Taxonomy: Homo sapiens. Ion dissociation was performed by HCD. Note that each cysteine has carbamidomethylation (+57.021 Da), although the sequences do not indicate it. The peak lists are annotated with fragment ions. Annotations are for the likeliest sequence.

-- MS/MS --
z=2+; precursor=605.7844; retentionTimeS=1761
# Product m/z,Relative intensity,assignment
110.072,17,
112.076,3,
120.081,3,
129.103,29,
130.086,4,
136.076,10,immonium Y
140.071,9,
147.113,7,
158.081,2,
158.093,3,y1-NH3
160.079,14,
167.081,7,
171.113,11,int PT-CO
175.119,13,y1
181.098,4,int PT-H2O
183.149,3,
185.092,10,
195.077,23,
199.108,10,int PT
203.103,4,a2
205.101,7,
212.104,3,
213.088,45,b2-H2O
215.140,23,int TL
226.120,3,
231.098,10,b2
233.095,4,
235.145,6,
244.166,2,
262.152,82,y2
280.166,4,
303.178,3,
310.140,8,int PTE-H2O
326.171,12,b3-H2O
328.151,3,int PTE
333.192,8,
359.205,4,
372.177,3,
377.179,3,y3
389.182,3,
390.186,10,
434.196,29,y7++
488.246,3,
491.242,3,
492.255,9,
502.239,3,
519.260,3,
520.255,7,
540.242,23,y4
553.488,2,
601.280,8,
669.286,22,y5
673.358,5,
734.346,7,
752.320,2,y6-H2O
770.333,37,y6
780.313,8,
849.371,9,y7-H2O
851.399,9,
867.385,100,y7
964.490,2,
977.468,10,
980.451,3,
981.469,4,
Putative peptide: ETLPTEYDSR
Confidence in the match: high, 99%
Formula: C51H79N13O21 | Calculated mass: 1209.5513 Da | Intensity explained: 62% | Protein: 26S proteasome regulatory subunit 6A (PSMC3, P17980) | Protein positions: 162-171 | Measured neutral mass: 1209.554 Da | Residues whose order the peaks leave open: E1-T2